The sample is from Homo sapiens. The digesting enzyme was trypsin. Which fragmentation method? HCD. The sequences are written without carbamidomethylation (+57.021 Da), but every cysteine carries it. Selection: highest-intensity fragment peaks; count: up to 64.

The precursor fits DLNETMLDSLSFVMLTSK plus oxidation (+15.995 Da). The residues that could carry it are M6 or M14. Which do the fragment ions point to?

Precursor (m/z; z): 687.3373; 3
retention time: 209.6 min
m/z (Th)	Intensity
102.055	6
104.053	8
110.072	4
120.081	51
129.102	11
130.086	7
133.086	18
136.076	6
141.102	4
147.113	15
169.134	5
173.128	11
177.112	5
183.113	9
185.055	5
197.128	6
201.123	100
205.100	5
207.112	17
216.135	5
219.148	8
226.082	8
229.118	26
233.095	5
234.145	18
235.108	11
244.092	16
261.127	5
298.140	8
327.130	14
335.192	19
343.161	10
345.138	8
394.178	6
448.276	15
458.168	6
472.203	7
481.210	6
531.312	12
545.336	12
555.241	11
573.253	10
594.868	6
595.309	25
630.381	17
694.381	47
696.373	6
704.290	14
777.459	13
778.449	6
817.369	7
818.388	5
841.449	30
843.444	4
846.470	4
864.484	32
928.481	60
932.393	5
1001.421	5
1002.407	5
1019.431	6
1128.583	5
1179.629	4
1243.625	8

The position is M14, as in DLNETMLDSLSFVM(ox)LTSK. y6 at 694.381, y7 at 841.449 and y8 at 928.481: consistent with M14, not with M6.

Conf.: firm
Identified fragments:
201.123 a2
928.481 y8
120.081 imm(F)
694.381 y6
864.484 y8-CH4SO
841.449 y7
229.118 b2
595.309 y5
335.192 y3
234.145 y2
630.381 y6-CH4SO
207.112 internal SF-CO
244.092 internal NE
448.276 y4
147.113 y1
704.290 b6
327.130 internal NET-H2O
531.312 y5-CH4SO
129.102 y1-H2O
555.241 b5-H2O
235.108 internal SF
343.161 b3
573.253 b5
104.053 imm(M)
226.082 internal NE-H2O
345.138 internal NET
1243.625 y11
472.203 b4
130.086 y1-NH3
817.369 b7
1019.431 b9
394.178 internal FVM(ox)
481.210 internal SFVM(ox)
102.055 imm(E)
1002.407 b9-NH3
233.095 internal TM
1001.421 b9-H2O
932.393 b8
261.127 internal M(ox)L
216.135 y2-H2O
205.100 internal TM-CO
1179.629 y11-CH4SO